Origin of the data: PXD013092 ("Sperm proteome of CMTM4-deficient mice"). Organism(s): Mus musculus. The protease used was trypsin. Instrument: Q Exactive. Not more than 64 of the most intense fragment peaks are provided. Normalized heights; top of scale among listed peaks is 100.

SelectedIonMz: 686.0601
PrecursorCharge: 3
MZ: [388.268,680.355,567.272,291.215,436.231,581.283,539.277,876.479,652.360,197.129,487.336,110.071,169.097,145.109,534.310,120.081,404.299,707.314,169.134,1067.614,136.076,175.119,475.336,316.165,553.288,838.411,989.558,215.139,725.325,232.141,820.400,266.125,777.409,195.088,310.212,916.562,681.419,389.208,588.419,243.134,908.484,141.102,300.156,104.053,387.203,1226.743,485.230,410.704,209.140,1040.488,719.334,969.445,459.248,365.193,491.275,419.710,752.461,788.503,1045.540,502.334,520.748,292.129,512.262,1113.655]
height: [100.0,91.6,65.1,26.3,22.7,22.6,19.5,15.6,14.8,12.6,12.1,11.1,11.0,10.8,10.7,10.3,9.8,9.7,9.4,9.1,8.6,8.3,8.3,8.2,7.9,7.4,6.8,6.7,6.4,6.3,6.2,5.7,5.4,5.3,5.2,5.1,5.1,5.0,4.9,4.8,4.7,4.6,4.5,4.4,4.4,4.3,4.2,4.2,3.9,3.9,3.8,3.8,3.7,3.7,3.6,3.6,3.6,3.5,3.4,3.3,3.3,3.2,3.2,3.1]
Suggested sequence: (+144.10)-SFGMIPVLPAFAGHVPK(+144.10), probability 99%
Modified residues: an iTRAQ 4-plex tag on the N-terminus and an iTRAQ 4-plex tag on K17
Molecular formula: C93[13C]6H154N22[15N]2O21S
Theoretical neutral mass: 2055.1583 Da
Error: +0.1 ppm
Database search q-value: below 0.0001
Neutral mass: 2055.158 Da
What each peak is: {"291.215": "y1 +K(+144.10)", "388.268": "y2 +P", "487.336": "y3 +V", "681.419": "y5 +GH", "752.461": "y6 +A", "1067.614": "y9 +PAF", "534.310": "y9^2+", "232.141": "b1 +(+144.10)-S", "436.231": "b3 +FG", "567.272": "b4 +M", "680.355": "b5 +I", "777.409": "b6 +P", "876.479": "b7 +V", "989.558": "b8 +L", "539.277": "a4", "652.360": "a5", "141.102": "internal PA-CO", "169.097": "internal PA", "169.134": "internal PV-CO", "195.088": "internal GH", "197.129": "internal PV", "266.125": "internal AGH", "310.212": "internal IPV", "316.165": "internal PAF", "365.193": "internal AGHV", "387.203": "internal PAFA", "581.283": "internal PAFAGH", "104.053": "immonium M", "110.071": "immonium H", "120.081": "immonium F", "145.109": "tag ion"}